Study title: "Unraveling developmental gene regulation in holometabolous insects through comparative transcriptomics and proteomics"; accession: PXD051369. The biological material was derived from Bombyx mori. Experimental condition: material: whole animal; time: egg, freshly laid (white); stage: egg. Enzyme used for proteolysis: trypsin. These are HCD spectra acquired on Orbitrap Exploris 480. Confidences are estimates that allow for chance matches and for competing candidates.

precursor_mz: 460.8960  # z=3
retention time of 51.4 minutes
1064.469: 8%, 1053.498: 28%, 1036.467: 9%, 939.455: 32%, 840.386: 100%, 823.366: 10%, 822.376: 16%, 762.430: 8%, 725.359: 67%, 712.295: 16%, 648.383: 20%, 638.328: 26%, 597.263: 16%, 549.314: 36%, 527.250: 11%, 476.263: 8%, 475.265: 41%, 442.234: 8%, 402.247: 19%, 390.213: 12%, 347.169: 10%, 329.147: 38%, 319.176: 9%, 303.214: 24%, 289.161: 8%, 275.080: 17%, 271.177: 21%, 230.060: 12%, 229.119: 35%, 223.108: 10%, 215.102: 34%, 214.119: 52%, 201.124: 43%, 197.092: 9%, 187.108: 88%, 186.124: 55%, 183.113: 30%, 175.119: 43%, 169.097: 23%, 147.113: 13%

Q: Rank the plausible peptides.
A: LDVNVDSYGDRK [confident]

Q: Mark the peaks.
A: 147.113 -> y1 | 186.124 -> VN-28 internal | 187.108 -> DV-28 internal | 201.124 -> a2 | 214.119 -> VN internal | 215.102 -> DV internal | 229.119 -> b2 | 303.214 -> y2 | 329.147 -> DVN internal | 442.234 -> b4 | 475.265 -> y4 | 527.250 -> y9^2 | 638.328 -> y5 | 725.359 -> y6 | 822.376 -> y7-18 | 823.366 -> y7-17 | 840.386 -> y7 | 939.455 -> y8 | 1036.467 -> y9-17 | 1053.498 -> y9
Likely also present: C[Carbamidomethyl]NVFINR (2+, m/z 461.73): 175.119 -> y1 | 275.080 -> b2 | 289.161 -> y2 | 402.247 -> y3 | 549.314 -> y4 | 648.383 -> y5 | 762.430 -> y6